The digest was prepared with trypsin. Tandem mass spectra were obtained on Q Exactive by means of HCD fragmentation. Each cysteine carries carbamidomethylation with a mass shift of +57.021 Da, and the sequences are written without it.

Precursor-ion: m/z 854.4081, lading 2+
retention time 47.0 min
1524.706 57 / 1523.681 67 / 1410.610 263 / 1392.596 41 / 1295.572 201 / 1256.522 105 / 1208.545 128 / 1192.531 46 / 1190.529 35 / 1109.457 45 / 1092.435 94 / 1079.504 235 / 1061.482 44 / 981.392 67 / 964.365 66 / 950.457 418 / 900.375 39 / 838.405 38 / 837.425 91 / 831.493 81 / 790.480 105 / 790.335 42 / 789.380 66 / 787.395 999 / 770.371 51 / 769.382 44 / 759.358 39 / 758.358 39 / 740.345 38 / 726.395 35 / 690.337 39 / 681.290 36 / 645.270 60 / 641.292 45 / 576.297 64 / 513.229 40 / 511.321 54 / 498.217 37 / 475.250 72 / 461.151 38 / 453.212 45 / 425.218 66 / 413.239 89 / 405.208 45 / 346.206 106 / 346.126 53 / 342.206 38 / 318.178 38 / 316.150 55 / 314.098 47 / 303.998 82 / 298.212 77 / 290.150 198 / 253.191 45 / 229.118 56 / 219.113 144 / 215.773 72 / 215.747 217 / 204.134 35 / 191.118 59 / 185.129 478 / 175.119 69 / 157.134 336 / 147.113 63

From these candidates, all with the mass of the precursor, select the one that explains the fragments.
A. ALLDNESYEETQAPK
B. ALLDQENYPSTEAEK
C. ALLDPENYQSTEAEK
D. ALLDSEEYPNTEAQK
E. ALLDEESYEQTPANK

It is D, ALLDSEEYPNTEAQK.

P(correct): 99%
Annotation: 147.113 is y1, 157.134 is a2, 185.129 is b2, 229.118 is internal LD, 298.212 is b3, 316.150 is internal LDS, 346.126 is internal SEE, 346.206 is y3, 413.239 is b4, 461.151 is internal DSEE, 475.250 is y4, 513.229 is internal PNTEA, 576.297 is y5, 641.292 is internal PNTEAQ, 690.337 is y6, 740.345 is b7-H2O, 758.358 is b7, 769.382 is y7-H2O, 770.371 is y7-NH3, 787.395 is y7, 950.457 is y8, 1061.482 is y9-H2O, 1079.504 is y9, 1190.529 is y10-H2O, 1208.545 is y10, 1295.572 is y11, 1392.596 is y12-H2O, 1410.610 is y12, 1523.681 is y13
Another precursor seems to contribute: FAAYFQQGDM(ox)ESNGK [z=2] - 204.134 is y2, 219.113 is b2, 290.150 is b3, 318.178 is y3, 405.208 is y4, 453.212 is b4, 681.290 is y6, 981.392 is y9, 1109.457 is y10, 1256.522 is y11